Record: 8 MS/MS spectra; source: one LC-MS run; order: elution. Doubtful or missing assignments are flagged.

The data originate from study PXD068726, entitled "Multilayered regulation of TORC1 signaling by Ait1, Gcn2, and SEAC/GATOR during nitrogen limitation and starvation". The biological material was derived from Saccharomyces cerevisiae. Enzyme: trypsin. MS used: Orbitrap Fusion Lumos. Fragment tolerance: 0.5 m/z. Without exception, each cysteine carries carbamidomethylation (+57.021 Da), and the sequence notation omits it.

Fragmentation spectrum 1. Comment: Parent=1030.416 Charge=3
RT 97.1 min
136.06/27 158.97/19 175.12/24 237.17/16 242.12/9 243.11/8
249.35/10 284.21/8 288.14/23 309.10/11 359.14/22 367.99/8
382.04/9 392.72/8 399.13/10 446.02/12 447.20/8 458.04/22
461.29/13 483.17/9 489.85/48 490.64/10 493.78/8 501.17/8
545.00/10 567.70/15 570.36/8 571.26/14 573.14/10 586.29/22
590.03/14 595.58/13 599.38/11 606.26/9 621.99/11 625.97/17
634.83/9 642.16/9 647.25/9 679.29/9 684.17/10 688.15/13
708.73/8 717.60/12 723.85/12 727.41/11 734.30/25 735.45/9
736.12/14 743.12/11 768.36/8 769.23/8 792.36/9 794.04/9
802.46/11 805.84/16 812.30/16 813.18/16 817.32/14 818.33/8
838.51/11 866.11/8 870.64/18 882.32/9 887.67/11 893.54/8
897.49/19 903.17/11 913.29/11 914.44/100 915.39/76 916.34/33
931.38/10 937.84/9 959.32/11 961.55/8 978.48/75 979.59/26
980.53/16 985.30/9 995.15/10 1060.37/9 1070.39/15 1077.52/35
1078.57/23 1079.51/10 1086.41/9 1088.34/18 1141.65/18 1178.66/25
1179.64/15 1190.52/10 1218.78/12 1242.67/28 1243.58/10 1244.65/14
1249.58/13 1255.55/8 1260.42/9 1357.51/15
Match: MS[+79.9663]DEEHTFETADAGSSATYPM[+15.9949]QCSALR with an M+1 precursor 0.60 / MSDEEHT[+79.9663]FETADAGSSATYPM[+15.9949]QCSALR with an M+1 precursor 0.25 / MSDEEHTFET[+79.9663]ADAGSSATYPM[+15.9949]QCSALR with an M+1 precursor 0.10
Labelled peaks, taking the likeliest candidate: y(1) (175.12), y(2) (288.14), y(3) (359.14), y(5) (606.26), y(6) (734.30), y(6)++ (367.99), y(8) (978.48), y(8)++ (489.85), y(9) (1141.65), y(10) (1242.67), y(16)++ (866.11), y(8)-NH3 (961.55), b(7)-H3PO4 (812.30), b(8)-H3PO4 (959.32), b(9)-H3PO4 (1088.34), b(9)-H3PO4++ (545.00), b(11)-H3PO4 (1260.42), b(13)-H3PO4++ (723.85), immonium Y (136.06), y(6) iso1 (735.45), y(8) iso1 (979.59), y(10) iso1 (1243.58)

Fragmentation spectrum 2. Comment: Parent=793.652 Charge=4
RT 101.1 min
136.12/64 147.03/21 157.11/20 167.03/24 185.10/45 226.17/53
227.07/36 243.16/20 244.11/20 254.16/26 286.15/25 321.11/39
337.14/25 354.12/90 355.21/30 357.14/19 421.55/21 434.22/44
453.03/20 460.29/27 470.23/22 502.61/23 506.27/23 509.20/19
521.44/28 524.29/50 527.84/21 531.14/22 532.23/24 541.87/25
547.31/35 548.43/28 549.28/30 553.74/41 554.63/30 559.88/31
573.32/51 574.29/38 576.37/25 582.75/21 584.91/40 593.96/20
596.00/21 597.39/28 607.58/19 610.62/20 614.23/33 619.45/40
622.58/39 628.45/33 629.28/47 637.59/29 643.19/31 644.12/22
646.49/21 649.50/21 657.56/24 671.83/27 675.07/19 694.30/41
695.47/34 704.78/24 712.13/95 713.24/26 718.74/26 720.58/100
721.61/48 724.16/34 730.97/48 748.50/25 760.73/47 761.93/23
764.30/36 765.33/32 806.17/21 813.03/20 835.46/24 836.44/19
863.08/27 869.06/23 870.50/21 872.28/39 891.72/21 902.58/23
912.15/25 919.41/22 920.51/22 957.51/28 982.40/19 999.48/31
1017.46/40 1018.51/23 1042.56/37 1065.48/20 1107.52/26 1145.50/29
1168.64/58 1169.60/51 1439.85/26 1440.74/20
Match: RSS[+79.9663]FAYPQQVAITTTPSSPNSSHVLLSSK with an M+1 precursor 0.50 / RSSFAYPQQVAITTT[+79.9663]PSSPNSSHVLLSSK with an M+1 precursor 0.25 / RS[+79.9663]SFAYPQQVAITTTPSSPNSSHVLLSSK with an M+1 precursor 0.10
Labelled peaks, taking the likeliest candidate: y(1) (147.03), y(3) (321.11), y(4) (434.22), y(5) (547.31), y(6) (646.49), y(8) (870.50), y(9) (957.51), y(11) (1168.64), y(11)++ (584.91), y(13)++ (671.83), y(14) (1439.85), y(14)++ (720.58), y(18)+++ (619.45), y(19)+++ (643.19), b(2) (244.11), b(5) (629.28), b(8) (1017.46), b(8)++ (509.20), b(9) (1145.50), b(9)++ (573.32), b(20)++ (1107.52), y(17)-H2O++ (863.08), b(2)-H2O (226.17), b(3)-H3PO4++ (157.11), b(6)-H3PO4 (694.30), b(8)-H3PO4 (919.41), b(9)-H3PO4++ (524.29), b(8)-H3PO4++ or b(4)-H3PO4 (460.29), y(12)++ or y(6)-H2O (628.45), immonium Y (136.12), b(8) iso1 (1018.51), y(11) iso1 (1169.60), y(14) iso1 (1440.74)

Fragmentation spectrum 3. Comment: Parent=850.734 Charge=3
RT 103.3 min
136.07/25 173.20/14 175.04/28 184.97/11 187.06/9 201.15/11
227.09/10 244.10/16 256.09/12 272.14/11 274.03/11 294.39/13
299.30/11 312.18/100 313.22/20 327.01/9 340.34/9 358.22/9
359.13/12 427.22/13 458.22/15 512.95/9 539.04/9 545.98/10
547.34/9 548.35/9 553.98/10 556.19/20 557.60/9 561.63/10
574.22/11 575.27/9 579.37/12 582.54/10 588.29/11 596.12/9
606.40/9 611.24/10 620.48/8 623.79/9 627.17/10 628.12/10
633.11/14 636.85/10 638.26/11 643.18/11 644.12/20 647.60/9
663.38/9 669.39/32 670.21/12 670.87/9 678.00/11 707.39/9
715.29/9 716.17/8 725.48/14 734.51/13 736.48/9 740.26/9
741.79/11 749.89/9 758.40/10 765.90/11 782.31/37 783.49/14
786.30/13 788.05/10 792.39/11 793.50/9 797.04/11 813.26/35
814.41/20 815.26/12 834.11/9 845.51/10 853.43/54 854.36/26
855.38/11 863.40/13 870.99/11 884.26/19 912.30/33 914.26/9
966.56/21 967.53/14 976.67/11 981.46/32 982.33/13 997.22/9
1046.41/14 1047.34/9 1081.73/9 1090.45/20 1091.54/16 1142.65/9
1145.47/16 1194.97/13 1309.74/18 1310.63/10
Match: SRS[+79.9663]TDDAVSLQDNNLALLEDHR with an M+1 precursor 0.85 / SRST[+79.9663]DDAVSLQDNNLALLEDHR with an M+1 precursor 0.15
Order not fixed by the main ion series: S1-R2, S3-D5, D6-A7, S9-N14
Labelled peaks, taking the likeliest candidate: y(1) (175.04), y(2) (312.18), y(3) (427.22), y(4) (556.19), y(5) (669.39), y(6) (782.31), y(7) (853.43), y(8) (966.56), b(2) (244.10), b(5) (627.17), b(7) (813.26), b(8) (912.30), b(2)-NH3 (227.09), b(7)-H3PO4 (715.29), b(7)-H3PO4++ (358.22), b(14)++ or b(21)+++ (792.39), b(16)++ or a(8) (884.26), y(5) iso1 (670.21), y(6) iso1 (783.49), b(7) iso1 (814.41), y(7) iso1 (854.36), y(8) iso1 (967.53)

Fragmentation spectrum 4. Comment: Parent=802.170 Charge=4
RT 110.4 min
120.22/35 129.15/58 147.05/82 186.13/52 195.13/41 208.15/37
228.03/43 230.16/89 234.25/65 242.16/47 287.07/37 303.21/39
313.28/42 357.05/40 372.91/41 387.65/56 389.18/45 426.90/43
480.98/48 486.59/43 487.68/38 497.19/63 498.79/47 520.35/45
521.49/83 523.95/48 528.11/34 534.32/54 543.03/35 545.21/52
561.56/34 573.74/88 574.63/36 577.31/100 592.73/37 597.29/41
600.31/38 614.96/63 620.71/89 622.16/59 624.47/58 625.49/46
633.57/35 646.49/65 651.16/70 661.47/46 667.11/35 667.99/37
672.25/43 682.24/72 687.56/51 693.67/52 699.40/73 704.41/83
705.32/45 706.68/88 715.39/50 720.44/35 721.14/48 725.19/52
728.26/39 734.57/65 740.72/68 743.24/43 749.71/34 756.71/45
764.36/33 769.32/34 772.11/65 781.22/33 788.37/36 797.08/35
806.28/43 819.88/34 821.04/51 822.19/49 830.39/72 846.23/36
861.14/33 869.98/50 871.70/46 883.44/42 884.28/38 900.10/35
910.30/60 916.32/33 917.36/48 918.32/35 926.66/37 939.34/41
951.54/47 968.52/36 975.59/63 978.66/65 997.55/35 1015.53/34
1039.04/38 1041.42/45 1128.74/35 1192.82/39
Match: TQT[+79.9663]QPPSHLLSTSRSNTSLLNLQVSSLSK with an M+1 precursor 0.40 / TQTQPPS[+79.9663]HLLSTSRSNTSLLNLQVSSLSK with an M+1 precursor 0.15 / T[+79.9663]QTQPPSHLLSTSRSNTSLLNLQVSSLSK with an M+1 precursor 0.10
Labelled peaks, taking the likeliest candidate: y(1) (147.05), y(2) (234.25), y(5) (521.49), y(9) (975.59), b(2) (230.16)

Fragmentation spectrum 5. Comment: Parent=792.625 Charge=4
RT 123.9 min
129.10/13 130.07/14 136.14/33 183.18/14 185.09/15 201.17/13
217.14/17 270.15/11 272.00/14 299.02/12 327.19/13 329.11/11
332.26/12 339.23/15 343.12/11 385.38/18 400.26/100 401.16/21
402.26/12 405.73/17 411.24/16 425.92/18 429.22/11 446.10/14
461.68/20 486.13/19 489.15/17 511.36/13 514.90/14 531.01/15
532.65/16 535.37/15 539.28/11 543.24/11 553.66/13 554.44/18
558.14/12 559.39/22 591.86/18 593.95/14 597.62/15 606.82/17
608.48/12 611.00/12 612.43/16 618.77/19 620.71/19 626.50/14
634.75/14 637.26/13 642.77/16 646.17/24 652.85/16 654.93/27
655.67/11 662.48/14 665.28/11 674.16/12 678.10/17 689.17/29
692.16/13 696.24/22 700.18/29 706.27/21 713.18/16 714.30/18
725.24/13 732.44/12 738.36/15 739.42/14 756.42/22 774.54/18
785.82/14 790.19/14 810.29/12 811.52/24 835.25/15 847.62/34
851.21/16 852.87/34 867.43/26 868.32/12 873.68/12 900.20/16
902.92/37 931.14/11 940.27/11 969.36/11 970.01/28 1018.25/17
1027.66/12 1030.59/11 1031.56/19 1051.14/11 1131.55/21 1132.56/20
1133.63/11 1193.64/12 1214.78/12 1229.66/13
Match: RLS[+79.9663]SLSEFNDPFSNAEVYYGPPTDPRK with an M+1 precursor 0.65 / RLSS[+79.9663]LSEFNDPFSNAEVYYGPPTDPRK with an M+1 precursor 0.30
Labelled peaks, taking the likeliest candidate: y(3) (400.26), y(7) (810.29), y(8) (867.43), y(9) (1030.59), y(10) (1193.64), y(15)++ (847.62), b(2) (270.15), b(5) (637.26), b(10) (1229.66), b(15)++ (873.68), b(3)-H3PO4 (339.23), b(5)-H3PO4 (539.28), b(10)-H3PO4 (1131.55), a(1) or y(1)-H2O (129.10), immonium Y (136.14), y(3) iso1 (401.16), y(8) iso1 (868.32)

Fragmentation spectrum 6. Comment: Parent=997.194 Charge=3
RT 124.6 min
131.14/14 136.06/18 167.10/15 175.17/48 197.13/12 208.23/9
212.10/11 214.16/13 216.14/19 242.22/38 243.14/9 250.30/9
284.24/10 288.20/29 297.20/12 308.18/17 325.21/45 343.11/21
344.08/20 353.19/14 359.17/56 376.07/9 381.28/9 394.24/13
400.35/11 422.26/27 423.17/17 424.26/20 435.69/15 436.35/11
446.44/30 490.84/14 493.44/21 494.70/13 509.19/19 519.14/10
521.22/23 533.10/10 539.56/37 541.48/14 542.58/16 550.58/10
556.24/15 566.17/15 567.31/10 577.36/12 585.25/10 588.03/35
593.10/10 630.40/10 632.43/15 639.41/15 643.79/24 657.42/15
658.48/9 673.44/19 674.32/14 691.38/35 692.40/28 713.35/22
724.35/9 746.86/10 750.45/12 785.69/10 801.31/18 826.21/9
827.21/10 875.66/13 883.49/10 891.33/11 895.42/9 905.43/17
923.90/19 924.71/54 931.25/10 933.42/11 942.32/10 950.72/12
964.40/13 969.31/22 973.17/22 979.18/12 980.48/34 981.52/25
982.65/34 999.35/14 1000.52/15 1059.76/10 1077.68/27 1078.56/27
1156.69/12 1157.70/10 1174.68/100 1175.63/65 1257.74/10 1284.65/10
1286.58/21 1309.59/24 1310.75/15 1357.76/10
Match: LQTVSQQIQPPLNVST[+79.9663]PPPGIFGPQHK with an M+1 precursor 0.80 / LQTVSQQIQPPLNVS[+79.9663]TPPPGIFGPQHK with an M+1 precursor 0.15
Labelled peaks, taking the likeliest candidate: y(2) (284.24), y(4) (509.19), y(5) (566.17), y(6) (713.35), y(8) (883.49), y(9) (980.48), y(10) (1077.68), y(10)++ (539.56), y(11) (1174.68), y(11)++ (588.03), b(2) (242.22), b(3) (343.11), b(6) (657.42), b(13)++ (724.35), y(3)-H2O (394.24), y(11)-H2O (1156.69), y(12)-H3PO4 (1257.74), y(17)-H2O++ (924.71), b(3)-H2O (325.21), b(4)-H2O (424.26), b(6)-H2O (639.41), a(2) (214.16), y(17)++ or y(18)-H3PO4++ (933.42), parent-H3PO4+++ (964.40), y(9) iso1 (981.52), y(11)-H2O iso1 (1157.70), y(11) iso1 (1175.63)

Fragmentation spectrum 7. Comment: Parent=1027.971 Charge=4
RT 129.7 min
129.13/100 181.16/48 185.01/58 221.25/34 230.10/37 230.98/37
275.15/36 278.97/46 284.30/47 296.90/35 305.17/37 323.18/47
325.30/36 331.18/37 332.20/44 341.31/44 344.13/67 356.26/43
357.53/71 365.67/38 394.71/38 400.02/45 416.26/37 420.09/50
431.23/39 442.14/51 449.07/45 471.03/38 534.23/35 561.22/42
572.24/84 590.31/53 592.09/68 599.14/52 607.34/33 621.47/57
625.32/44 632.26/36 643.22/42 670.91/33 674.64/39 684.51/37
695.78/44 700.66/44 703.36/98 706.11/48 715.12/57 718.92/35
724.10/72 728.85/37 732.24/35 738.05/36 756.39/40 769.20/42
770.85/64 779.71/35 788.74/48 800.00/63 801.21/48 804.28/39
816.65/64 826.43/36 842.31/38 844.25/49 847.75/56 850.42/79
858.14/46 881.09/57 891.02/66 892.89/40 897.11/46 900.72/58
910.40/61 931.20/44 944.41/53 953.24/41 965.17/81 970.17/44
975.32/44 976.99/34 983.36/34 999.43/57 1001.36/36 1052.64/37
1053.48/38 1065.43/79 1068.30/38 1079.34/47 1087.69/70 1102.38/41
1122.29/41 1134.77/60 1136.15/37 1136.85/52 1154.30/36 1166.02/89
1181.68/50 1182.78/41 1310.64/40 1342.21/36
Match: IVQTQEGNEPSNTS[+79.9663]EAADDLFANDGNEESDFLTTIKK with an M+1 precursor 0.35 / IVQTQEGNEPS[+79.9663]NTSEAADDLFANDGNEESDFLTTIKK with an M+1 precursor 0.30 / IVQTQEGNEPSNT[+79.9663]SEAADDLFANDGNEESDFLTTIKK with an M+1 precursor 0.20
Labelled peaks, taking the likeliest candidate: y(2) (275.15), y(5) (590.31), y(6) (703.36), y(7) (850.42), y(9) (1052.64), y(10) (1181.68), y(11) (1310.64), b(4) (442.14), b(7) (756.39), b(9) (999.43), a(2) (185.01), y(10) iso1 (1182.78)

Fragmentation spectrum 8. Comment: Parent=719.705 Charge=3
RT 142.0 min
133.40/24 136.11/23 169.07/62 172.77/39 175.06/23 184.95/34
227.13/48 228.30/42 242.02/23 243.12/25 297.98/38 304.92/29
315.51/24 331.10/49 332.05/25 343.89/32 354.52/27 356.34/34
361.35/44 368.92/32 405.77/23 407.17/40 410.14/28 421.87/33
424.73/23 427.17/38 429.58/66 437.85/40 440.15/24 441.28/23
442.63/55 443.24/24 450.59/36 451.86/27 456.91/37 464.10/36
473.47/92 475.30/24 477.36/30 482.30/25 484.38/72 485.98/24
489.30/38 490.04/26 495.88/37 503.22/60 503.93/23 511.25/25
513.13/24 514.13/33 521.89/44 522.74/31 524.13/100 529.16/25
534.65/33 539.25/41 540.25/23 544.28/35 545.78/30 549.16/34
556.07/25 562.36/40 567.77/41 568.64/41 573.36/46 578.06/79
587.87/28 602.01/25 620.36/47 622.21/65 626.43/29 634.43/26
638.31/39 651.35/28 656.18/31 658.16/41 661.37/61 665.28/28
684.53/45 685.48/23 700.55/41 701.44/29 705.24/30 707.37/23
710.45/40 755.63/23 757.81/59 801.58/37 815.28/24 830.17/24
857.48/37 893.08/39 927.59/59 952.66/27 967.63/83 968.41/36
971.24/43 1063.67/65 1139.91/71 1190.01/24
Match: ARVDS[+79.9663]FTNAFPAILEIPSK with an M+1 precursor 0.60 / ARVDSFT[+79.9663]NAFPAILEIPSK with an M+1 precursor 0.40
Labelled peaks, taking the likeliest candidate: y(3) (331.10), y(5) (573.36), y(9) (967.63), y(9)++ (484.38), b(9)++ (521.89), b(5)-H3PO4 (511.25)